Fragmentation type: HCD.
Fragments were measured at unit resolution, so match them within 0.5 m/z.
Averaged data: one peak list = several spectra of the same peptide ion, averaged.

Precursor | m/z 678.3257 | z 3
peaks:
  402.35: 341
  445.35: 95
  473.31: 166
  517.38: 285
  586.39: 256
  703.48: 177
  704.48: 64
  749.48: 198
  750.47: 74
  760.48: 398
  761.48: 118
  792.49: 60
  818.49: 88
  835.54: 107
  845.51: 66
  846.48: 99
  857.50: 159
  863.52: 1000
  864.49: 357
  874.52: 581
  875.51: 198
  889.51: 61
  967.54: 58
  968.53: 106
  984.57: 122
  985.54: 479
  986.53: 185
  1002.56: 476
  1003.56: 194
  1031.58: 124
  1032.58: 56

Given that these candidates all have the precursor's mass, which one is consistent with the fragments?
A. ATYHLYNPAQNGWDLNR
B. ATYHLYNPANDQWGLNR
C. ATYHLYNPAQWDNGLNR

The answer is A.

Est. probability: 0.99
Ion assignments:
y3	402.35
y4	517.38
y5	703.48
y6	760.48
y7	874.52
y8	1002.56
b4	473.31
b5	586.39
b6	749.48
b7	863.52
b9	1031.58
y7-NH3	857.50
y8-H2O	984.57
y8-NH3	985.54
b7-H2O	845.51
b7-NH3	846.48
a4	445.35
a7	835.54
y5 isotope	704.48
b6 isotope	750.47
y6 isotope	761.48
b7 isotope	864.49
y7 isotope	875.51
y8-NH3 isotope	986.53
y8 isotope	1003.56
b9 isotope	1032.58